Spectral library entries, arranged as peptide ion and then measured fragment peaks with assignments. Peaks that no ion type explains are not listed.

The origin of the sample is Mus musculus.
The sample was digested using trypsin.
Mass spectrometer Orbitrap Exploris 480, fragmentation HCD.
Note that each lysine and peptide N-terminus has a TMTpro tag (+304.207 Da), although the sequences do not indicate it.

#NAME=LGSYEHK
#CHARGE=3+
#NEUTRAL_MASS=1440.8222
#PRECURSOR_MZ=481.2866
451.323/100 y1
136.077/98 immonium Y
562.356/68 b3
854.465/48 b5
588.383/45 y2
294.695/41 y2^2
725.421/32 b4
305.216/29 tag ion
418.301/24 b1
697.426/24 a4
475.324/21 b2
544.346/20 b3-H2O
826.470/19 a5
534.361/16 a3
350.212/10 y3-H2O^2
707.410/9 b4-H2O
267.111/9 internal EH
699.416/7 y3-H2O
717.428/7 y3
390.306/7 a1
512.776/6 y6^2
359.217/6 y3^2
1024.548/5 y6
496.266/5 b6^2
880.493/5 y4
249.100/4 internal EH-H2O
991.527/3 b6
Conf.: firm

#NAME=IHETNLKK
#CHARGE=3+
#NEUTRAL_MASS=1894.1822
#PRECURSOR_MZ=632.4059
451.323/100 y1
418.301/69 b1
305.216/59 tag ion
739.458/34 y7^2
390.306/32 a1
555.361/27 b2
684.404/21 b3
899.496/21 b5
883.630/15 y2
1012.581/14 b6
606.407/12 y5^2
670.927/12 y6^2
785.452/12 b4
Conf.: firm